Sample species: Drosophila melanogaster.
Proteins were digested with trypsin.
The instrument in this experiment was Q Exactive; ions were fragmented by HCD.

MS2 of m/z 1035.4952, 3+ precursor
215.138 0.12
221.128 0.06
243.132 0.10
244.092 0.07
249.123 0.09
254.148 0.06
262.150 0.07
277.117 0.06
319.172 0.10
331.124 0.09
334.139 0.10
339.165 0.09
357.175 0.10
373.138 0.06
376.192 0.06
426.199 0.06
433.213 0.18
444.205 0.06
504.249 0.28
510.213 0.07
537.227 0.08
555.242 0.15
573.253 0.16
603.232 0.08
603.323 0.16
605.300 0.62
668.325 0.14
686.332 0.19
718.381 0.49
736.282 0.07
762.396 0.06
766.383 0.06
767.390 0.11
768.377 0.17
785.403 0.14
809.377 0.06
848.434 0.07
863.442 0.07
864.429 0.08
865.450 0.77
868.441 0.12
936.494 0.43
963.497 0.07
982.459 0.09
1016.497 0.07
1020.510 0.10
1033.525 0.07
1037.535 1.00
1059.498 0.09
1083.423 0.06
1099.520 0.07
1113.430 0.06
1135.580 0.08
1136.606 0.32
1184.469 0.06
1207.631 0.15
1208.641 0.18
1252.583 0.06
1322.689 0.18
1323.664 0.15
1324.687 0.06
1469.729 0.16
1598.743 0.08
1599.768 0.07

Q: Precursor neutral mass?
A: With 1.00728 as the proton mass, (m/z − 1.00728) × 3 = 3103.464 Da.

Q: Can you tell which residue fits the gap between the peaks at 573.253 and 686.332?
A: The match is leucine or isoleucine (L/I): gap 113.079, residue mass 113.084.

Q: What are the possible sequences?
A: ELNSELVTFETDQEFDAVTAFLTANGSR (confidence 0.99)

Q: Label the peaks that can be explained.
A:
mz,ion
1037.535,y(10)
865.450,y(8)
605.300,y(6)
718.381,y(7)
936.494,y(9)
1136.606,y(11)
504.249,y(5)
686.332,b(6)
1322.689,y(13)
1208.641,y(12) M+1
433.213,y(4)
768.377,b(7)-NH3
1469.729,y(14)
573.253,b(5)
1207.631,y(12)
555.242,b(5)-H2O
668.325,b(6)-H2O
785.403,b(7)
215.138,a(2)
868.441,b(8)-H2O
767.390,b(7)-H2O
1020.510,y(10)-NH3
357.175,b(3)
319.172,y(3)
334.139,internal FDA
243.132,b(2)
339.165,b(3)-H2O
249.123,internal TF
331.124,internal NSE
1016.497,b(9)-NH3
244.092,internal DQ
848.434,y(8)-NH3
1033.525,b(9)
262.150,y(2)
444.205,b(4)
426.199,b(4)-H2O
221.128,internal TF-CO
277.117,internal FE